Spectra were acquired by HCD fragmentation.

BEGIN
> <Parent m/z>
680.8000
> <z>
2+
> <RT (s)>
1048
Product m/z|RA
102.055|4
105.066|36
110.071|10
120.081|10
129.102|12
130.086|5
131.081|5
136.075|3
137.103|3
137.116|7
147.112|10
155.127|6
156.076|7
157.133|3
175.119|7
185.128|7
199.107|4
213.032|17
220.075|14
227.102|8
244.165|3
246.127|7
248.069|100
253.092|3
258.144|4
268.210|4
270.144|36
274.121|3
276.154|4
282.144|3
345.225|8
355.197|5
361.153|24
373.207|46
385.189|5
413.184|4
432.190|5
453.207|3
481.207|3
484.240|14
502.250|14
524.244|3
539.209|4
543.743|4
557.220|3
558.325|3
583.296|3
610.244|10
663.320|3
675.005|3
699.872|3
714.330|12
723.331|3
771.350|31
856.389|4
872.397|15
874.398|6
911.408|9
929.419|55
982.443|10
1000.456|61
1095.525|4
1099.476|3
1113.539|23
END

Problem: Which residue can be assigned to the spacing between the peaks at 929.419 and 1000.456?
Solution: Gap 71.037: alanine (A), residue mass 71.037.

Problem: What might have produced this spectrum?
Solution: SC(+57.02)IAGTGPDEPEK
Posterior probability: 90%

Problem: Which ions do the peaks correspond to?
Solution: 102.055 (E immonium) | 129.102 (y1-H2O) | 130.086 (y1-NH3) | 147.112 (y1) | 157.133 (internal IA-CO) | 185.128 (internal IA) | 199.107 (internal EP-CO) | 220.075 (a2) | 227.102 (internal EP) | 246.127 (internal C(+57.02)I-CO) | 248.069 (b2) | 258.144 (y2-H2O) | 274.121 (internal C(+57.02)I) | 276.154 (y2) | 355.197 (y3-H2O) | 361.153 (b3) | 373.207 (y3) | 432.190 (b4) | 484.240 (y4-H2O) | 502.250 (y4) | 714.330 (y6) | 771.350 (y7) | 872.397 (y8) | 911.408 (y9-H2O) | 929.419 (y9) | 982.443 (y10-H2O) | 1000.456 (y10) | 1095.525 (y11-H2O) | 1113.539 (y11)

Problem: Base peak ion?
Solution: At m/z 248.069: b2, corresponding to the first 2 residues (SC), charge 1+.

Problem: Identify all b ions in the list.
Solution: b2, b3 and b4.

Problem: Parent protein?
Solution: SWI/SNF complex subunit SMARCC1 (SMARCC1, Q92922), residues 760 to 772.

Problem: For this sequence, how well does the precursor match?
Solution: The calculated m/z equals 680.8061; accordingly, the error equals -9.0 ppm.